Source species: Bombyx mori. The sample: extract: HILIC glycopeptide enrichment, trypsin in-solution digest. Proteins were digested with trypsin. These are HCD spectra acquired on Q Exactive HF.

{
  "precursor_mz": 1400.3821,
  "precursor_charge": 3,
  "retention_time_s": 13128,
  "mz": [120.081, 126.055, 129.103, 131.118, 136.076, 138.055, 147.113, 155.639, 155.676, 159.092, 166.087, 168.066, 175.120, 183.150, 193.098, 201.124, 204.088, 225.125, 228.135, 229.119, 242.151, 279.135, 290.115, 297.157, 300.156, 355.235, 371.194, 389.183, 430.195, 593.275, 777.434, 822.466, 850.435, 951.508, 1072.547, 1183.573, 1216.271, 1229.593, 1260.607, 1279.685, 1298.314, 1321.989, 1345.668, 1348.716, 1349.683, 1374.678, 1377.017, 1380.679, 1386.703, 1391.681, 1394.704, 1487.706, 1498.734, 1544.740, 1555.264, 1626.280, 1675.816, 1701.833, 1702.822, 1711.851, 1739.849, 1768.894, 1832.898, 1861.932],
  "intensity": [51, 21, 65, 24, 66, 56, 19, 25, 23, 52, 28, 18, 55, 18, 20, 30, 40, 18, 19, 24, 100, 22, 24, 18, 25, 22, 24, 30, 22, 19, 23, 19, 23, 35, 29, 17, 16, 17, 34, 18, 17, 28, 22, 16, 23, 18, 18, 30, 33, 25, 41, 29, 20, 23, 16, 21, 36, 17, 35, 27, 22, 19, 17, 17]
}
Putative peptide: KYSVWIGGSILASLSTFQQMWISKEEYDESGPGIVHR
Probability: 0.60
Other candidates: nothing close
Measured neutral mass: 4198.124 Da
Peak labels: 136.076 Y immonium, 175.120 y1, 159.092 W immonium, 120.081 F immonium, 1394.704 precursor-NH3(3+), 1702.822 y15, 951.508 y9, 1487.706 y13, 1711.851 y31(2+), 777.434 b6, 822.466 y8, 228.135 internal IGG, 1229.593 y11